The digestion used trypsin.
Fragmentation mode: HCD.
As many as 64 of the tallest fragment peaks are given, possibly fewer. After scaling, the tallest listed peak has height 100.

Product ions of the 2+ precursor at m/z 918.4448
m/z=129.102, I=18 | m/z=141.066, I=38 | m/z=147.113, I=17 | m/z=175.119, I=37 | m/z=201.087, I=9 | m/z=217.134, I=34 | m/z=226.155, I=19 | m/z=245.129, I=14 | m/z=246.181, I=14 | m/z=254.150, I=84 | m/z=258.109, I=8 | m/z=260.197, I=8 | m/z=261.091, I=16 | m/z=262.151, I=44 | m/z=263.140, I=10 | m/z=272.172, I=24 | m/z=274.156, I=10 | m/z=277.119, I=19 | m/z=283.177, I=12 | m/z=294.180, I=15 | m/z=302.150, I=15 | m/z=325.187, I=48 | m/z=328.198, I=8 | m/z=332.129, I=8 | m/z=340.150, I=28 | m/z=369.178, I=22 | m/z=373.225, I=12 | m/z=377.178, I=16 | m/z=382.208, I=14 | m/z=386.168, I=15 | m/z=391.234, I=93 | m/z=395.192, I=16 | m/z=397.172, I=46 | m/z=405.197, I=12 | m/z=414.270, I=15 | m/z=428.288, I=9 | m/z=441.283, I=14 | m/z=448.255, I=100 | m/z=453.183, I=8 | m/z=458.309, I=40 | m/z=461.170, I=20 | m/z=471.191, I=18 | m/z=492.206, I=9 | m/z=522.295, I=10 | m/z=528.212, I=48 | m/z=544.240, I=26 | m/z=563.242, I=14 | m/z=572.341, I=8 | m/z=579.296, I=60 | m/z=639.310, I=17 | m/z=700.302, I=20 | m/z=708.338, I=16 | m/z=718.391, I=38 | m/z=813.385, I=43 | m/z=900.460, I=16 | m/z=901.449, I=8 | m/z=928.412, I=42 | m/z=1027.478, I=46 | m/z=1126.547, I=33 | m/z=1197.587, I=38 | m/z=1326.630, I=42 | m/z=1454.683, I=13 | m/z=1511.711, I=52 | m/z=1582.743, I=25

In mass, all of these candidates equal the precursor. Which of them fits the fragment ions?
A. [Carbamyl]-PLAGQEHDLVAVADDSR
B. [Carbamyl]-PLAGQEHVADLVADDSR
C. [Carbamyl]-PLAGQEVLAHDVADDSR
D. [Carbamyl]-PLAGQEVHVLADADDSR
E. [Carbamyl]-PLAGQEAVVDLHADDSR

E
b and y ion matches: 15 for A, 15 for B, 15 for C, 15 for D and 20 for E.

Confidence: 0.99
Ions assigned: [(141.07, "b(1)"), (175.12, "y(1)"), (201.09, "int EA"), (226.16, "a(2)"), (254.15, "b(2)"), (258.11, "int QE"), (262.15, "y(2)"), (325.19, "b(3)"), (377.18, "y(3)"), (382.21, "b(4)"), (386.17, "int AGQE"), (492.21, "y(4)"), (563.24, "y(5)"), (639.31, "b(6)"), (700.30, "y(6)"), (813.39, "y(7)"), (928.41, "y(8)"), (1027.48, "y(9)"), (1126.55, "y(10)"), (1197.59, "y(11)"), (1326.63, "y(12)"), (1454.68, "y(13)"), (1511.71, "y(14)"), (1582.74, "y(15)")]